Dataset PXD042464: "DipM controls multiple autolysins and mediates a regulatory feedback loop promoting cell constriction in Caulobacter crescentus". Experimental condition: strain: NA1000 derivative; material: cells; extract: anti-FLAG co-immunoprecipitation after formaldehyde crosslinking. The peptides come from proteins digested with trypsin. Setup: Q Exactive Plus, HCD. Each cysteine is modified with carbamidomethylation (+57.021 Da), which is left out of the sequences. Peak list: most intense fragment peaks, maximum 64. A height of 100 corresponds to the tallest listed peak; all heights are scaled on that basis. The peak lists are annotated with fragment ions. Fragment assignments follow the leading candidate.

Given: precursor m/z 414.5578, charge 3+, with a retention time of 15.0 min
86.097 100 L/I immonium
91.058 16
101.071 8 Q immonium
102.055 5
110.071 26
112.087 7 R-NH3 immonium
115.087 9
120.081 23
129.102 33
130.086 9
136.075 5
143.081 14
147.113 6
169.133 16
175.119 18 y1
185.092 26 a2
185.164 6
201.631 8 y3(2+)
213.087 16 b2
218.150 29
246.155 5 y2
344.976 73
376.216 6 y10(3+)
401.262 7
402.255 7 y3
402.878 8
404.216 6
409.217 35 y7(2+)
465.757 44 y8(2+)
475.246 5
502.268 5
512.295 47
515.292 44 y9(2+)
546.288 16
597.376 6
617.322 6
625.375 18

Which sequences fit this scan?
1) DPVITQADRAR 0.99
Likely interfering peptide: RVAGQLAAAADAK [z=3] - y1 147.113, y2 218.150, y4 404.216, y5 475.246, b5 512.295, y6 546.288, y7 617.322, b6 625.375